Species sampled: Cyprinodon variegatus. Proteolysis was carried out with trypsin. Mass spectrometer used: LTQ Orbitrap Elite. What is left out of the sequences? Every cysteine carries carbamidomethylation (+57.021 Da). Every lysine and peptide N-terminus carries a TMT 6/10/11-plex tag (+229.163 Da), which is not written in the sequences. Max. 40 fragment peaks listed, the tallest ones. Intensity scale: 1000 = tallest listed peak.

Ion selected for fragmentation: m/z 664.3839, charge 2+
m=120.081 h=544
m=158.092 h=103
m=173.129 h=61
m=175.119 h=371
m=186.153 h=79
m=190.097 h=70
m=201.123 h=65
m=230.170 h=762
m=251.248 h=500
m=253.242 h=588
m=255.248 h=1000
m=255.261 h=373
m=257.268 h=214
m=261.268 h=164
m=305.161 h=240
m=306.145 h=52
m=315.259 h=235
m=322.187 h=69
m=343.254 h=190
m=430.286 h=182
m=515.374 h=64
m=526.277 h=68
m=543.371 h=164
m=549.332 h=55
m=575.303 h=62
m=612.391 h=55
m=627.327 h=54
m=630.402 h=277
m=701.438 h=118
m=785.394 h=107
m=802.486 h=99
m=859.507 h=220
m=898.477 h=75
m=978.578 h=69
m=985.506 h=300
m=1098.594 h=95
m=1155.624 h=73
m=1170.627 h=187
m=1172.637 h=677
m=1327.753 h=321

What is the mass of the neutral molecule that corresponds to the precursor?
1326.753 Da, calculated as (m/z − 1.00728) × 2.

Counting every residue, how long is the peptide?
It has 10 residues.

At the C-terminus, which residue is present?
Arginine, R.

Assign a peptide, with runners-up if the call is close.
* ISLSATGFFR [0.99]

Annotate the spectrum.
175.119 -> y1, 322.187 -> y2, 526.277 -> y4, 627.327 -> y5, 785.394 -> y7, 898.477 -> y8, 985.506 -> y9, 343.254 -> b1, 430.286 -> b2, 543.371 -> b3, 630.402 -> b4, 701.438 -> b5, 802.486 -> b6, 859.507 -> b7, 158.092 -> y1-NH3, 305.161 -> y2-NH3, 612.391 -> b4-H2O, 315.259 -> a1, 515.374 -> a3, 1327.753 -> p, 306.145 -> TGF internal, 120.081 -> Imm-F, 230.170 -> whole tag

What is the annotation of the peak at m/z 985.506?
The peak at m/z 985.506 is the ion y9, which here means the last 9 residues (SLSATGFFR), charge 1+.